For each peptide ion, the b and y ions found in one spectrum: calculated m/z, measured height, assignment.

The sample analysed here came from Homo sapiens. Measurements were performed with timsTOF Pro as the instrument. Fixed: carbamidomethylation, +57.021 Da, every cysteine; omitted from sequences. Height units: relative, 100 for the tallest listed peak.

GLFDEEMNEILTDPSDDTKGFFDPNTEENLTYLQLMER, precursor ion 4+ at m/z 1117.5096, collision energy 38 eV
[676.345, 100%] = y(5)
[789.429, 79%] = y(6)
[304.162, 73%] = y(2)
[705.358, 71%] = y(11)²⁺
[1130.533, 68%] = y(18)²⁺
[769.880, 54%] = y(12)²⁺
[527.273, 53%] = y(8)²⁺
[822.334, 50%] = b(7)
[691.293, 48%] = b(6)
[562.251, 45%] = b(5)
[1166.624, 44%] = y(9)
[1309.068, 43%] = b(23)²⁺
[952.492, 39%] = y(7)
[1104.486, 36%] = b(20)²⁺
[925.951, 35%] = y(15)²⁺
[1388.642, 35%] = y(23)²⁺
[1065.419, 32%] = b(9)
[1251.554, 31%] = b(22)²⁺
[548.286, 30%] = y(4)
[1178.503, 29%] = b(10)
[1507.662, 20%] = b(13)
[1053.540, 19%] = y(8)
[274.647, 5%] = y(4)²⁺

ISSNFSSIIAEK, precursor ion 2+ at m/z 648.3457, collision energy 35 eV
[549.267, 100%] = b(5)
[460.277, 99%] = y(4)
[894.493, 90%] = y(8)
[1095.568, 78%] = y(10)
[402.198, 65%] = b(4)
[747.425, 63%] = y(7)
[1182.600, 62%] = y(11)
[660.393, 59%] = y(6)
[573.361, 47%] = y(5)
[347.193, 45%] = y(3)
[1008.536, 28%] = y(9)

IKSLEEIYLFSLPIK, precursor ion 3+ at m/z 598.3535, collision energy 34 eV
[357.250, 100%] = y(3)
[704.434, 96%] = y(6)
[976.535, 78%] = b(8)
[329.218, 77%] = b(3)
[470.334, 68%] = y(4)
[442.302, 61%] = b(4)
[571.345, 60%] = b(5)
[700.388, 54%] = b(6)
[813.472, 52%] = b(7)
[242.186, 49%] = b(2)
[557.366, 36%] = y(5)
[1089.619, 35%] = b(9)
[817.518, 34%] = y(7)
[980.582, 32%] = y(8)
[1351.751, 31%] = y(11)
[260.197, 28%] = y(2)

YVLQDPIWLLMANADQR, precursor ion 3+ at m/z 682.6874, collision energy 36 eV
[805.362, 100%] = y(7)
[603.284, 82%] = y(5)
[263.139, 77%] = b(2)
[459.727, 56%] = y(8)²⁺
[1128.609, 56%] = b(9)
[674.322, 44%] = y(6)
[918.446, 41%] = y(8)
[303.178, 40%] = y(2)
[1015.525, 36%] = b(8)
[619.309, 34%] = b(5)
[489.242, 30%] = y(4)
[829.445, 18%] = b(7)

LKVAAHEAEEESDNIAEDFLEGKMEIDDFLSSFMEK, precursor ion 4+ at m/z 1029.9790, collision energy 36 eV
[1106.524, 100%] = b(20)²⁺
[841.412, 77%] = y(7)
[539.780, 66%] = b(10)²⁺
[705.331, 64%] = b(13)²⁺
[854.413, 58%] = b(16)²⁺
[818.894, 54%] = b(15)²⁺
[647.817, 49%] = b(12)²⁺
[1331.619, 49%] = y(11)
[988.481, 43%] = y(8)
[1354.627, 39%] = y(23)²⁺
[953.434, 38%] = y(16)²⁺
[728.328, 23%] = y(6)
[1049.982, 16%] = b(19)²⁺
[641.296, 8%] = y(5)
[1083.510, 7%] = y(18)²⁺

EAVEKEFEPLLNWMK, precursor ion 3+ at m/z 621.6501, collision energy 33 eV
[901.496, 100%] = y(7)
[691.360, 90%] = y(5)
[464.233, 55%] = y(3)
[578.276, 50%] = y(4)
[686.336, 31%] = b(6)
[417.206, 30%] = b(7)²⁺
[804.444, 29%] = y(6)
[831.932, 27%] = y(13)²⁺
[962.447, 26%] = b(8)
[557.293, 26%] = b(5)
[782.397, 23%] = y(12)²⁺
[530.253, 23%] = b(9)²⁺
[643.337, 22%] = b(11)²⁺
[300.155, 21%] = b(3)
[451.252, 18%] = y(7)²⁺
[1059.499, 17%] = b(9)
[717.876, 17%] = y(11)²⁺
[279.150, 17%] = b(5)²⁺
[867.450, 17%] = y(14)²⁺
[201.087, 15%] = b(2)
[833.404, 13%] = b(7)
[1172.583, 13%] = b(10)
[700.359, 12%] = b(12)²⁺
[1030.539, 11%] = y(8)
[589.307, 11%] = y(9)²⁺
[429.198, 10%] = b(4)
[1306.650, 10%] = y(10)
[1177.607, 9%] = y(9)
[278.153, 8%] = y(2)

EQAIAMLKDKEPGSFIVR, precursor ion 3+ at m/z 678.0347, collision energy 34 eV
[694.898, 100%] = y(12)²⁺
[388.227, 94%] = y(7)²⁺
[1257.651, 93%] = b(11)
[887.998, 84%] = y(16)²⁺
[574.309, 79%] = y(10)²⁺
[442.230, 63%] = b(4)
[795.937, 53%] = y(14)²⁺
[1032.584, 46%] = y(9)
[757.391, 42%] = b(7)
[329.146, 41%] = b(3)
[513.267, 37%] = b(5)
[775.446, 37%] = y(7)